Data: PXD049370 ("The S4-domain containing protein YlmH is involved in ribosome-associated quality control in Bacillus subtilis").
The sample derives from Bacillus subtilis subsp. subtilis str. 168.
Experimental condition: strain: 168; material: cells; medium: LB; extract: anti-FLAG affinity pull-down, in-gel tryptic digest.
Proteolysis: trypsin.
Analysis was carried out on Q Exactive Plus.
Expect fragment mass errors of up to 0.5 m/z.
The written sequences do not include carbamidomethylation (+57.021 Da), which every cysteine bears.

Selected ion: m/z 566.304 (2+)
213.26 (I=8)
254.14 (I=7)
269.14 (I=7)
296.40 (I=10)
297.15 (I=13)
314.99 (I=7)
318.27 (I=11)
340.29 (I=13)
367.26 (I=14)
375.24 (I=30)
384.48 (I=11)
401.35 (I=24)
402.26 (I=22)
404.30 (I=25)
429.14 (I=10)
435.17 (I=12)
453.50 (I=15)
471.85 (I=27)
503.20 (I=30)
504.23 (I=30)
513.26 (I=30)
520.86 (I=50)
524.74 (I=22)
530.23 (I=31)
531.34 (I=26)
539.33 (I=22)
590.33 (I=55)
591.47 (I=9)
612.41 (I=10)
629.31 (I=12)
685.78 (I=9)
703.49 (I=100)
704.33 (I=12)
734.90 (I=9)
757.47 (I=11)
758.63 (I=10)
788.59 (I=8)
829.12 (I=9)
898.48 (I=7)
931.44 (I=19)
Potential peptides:
  VTDILSQAER (prob. 0.99)
Calculated monoisotopic mass: 1130.5932 Da
Bond coverage: 5 of 9
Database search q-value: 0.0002
Taxon: Bacillus subtilis
Measured neutral mass: 1130.593 Da
Order taken from the database: V1-T2, D3-I4, A8-R10
Peak annotations:
375.24: y3
401.35: a4
429.14: b4
503.20: y4
590.33: y5
591.47: y5 13C
629.31: b6
703.49: y6
704.33: y6 13C
757.47: b7
931.44: y8